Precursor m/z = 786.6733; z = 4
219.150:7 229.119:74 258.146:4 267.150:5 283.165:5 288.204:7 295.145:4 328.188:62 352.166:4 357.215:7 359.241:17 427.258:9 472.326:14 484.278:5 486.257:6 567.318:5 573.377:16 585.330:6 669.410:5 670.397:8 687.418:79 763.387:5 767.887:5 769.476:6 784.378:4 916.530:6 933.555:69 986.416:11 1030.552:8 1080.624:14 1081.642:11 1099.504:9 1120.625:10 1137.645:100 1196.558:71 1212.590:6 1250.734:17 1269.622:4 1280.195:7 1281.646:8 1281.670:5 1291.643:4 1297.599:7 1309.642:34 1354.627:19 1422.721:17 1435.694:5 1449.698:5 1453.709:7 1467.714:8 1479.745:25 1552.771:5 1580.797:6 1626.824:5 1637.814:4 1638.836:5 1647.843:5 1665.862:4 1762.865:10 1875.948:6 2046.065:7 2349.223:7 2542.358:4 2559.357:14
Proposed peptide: DIVVGTPISDRPQGTEDLLGFFVNTLALR
Probability: 99%
Mods: none | Elemental formula: C141H227N37O44 | Monoisotopic mass: 3142.6663 Da | Precursor error: -0.7 ppm | Species: Streptomyces rimosus | Neutral mass: 3142.664 Da
Ions assigned:
219.150 7 none
229.119 74 b2
258.146 4 int VGT
267.150 5 int FF-CO
283.165 5 none
288.204 7 y2
295.145 4 int FF
328.188 62 b3
352.166 4 int GFF
357.215 7 int VVGT
359.241 17 y3
427.258 9 b4
472.326 14 y4
484.278 5 b5
486.257 6 none
567.318 5 b6-H2O
573.377 16 y5
585.330 6 b6
669.410 5 y6-H2O
670.397 8 y6-NH3
687.418 79 y6
763.387 5 none
767.887 5 none
769.476 6 none
784.378 4 none
916.530 6 y8-NH3
933.555 69 y8
986.416 11 none
1030.552 8 none
1080.624 14 y9
1081.642 11 none
1099.504 9 none
1120.625 10 y10-NH3
1137.645 100 y10
1196.558 71 none
1212.590 6 none
1250.734 17 y11
1269.622 4 none
1280.195 7 y23(2+)
1281.646 8 none
1281.670 5 none
1291.643 4 none
1297.599 7 none
1309.642 34 none
1354.627 19 none
1422.721 17 none
1435.694 5 none
1449.698 5 none
1453.709 7 none
1467.714 8 none
1479.745 25 none
1552.771 5 none
1580.797 6 none
1626.824 5 none
1637.814 4 none
1638.836 5 none
1647.843 5 b16-H2O
1665.862 4 b16
1762.865 10 b17-H2O
1875.948 6 b18-H2O
2046.065 7 b20-H2O
2349.223 7 y21
2542.358 4 y23-NH3
2559.357 14 y23

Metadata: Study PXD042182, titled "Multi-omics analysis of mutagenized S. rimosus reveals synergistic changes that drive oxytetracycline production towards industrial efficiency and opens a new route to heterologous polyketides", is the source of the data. The sample under study is from Streptomyces rimosus subsp. rimosus. Experimental condition: material: cells. Protein cleavage by trypsin. MS/MS acquired on Q Exactive HF. Note that fragments of known charge are reported as if singly charged.